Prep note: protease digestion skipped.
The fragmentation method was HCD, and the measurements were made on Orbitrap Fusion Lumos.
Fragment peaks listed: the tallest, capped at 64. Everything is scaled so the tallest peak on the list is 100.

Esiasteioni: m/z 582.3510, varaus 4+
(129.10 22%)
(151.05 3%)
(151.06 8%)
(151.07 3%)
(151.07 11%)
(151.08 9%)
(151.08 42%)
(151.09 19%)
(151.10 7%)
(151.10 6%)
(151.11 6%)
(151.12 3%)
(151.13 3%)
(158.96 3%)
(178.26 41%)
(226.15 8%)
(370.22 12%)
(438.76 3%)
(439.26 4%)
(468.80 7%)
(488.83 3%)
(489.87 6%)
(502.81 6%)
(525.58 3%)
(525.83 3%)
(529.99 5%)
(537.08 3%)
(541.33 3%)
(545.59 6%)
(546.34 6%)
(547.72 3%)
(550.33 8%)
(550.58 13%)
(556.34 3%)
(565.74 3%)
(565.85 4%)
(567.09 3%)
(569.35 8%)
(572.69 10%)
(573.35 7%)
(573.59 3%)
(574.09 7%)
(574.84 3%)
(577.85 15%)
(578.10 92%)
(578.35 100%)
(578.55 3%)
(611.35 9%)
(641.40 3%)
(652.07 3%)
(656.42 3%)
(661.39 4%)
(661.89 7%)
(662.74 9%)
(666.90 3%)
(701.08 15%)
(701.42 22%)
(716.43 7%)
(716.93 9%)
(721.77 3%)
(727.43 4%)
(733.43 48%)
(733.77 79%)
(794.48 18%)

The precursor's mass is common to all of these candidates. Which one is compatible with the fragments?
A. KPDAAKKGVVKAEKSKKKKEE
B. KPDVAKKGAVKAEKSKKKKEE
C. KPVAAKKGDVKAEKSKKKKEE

KPDAAKKGVVKAEKSKKKKEE (A). Matches among the b and y ions: 16 for A, 11 for B and 10 for C.

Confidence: 99%
Annotation: 226.15 b2 | 370.22 b7^2 | 438.76 y7^2 | 439.26 b9-H2O^2 | 502.81 y8^2 | 529.99 y14^3 | 550.33 y20^4 | 550.58 y20^4 isotope | 572.69 y15^3 | 577.85 precursor-H2O^4 | 578.10 precursor-NH3^4 | 578.35 precursor-NH3^4 isotope | 611.35 b6 | 641.40 b18^3 | 661.39 y5 | 661.89 b13^2 | 662.74 y18^3 | 666.90 y11^2 | 701.08 y19^3 | 701.42 y19^3 isotope | 716.43 y12^2 | 716.93 b14-H2O^2 | 733.43 y20^3 | 733.77 y20^3 isotope | 794.48 y14^2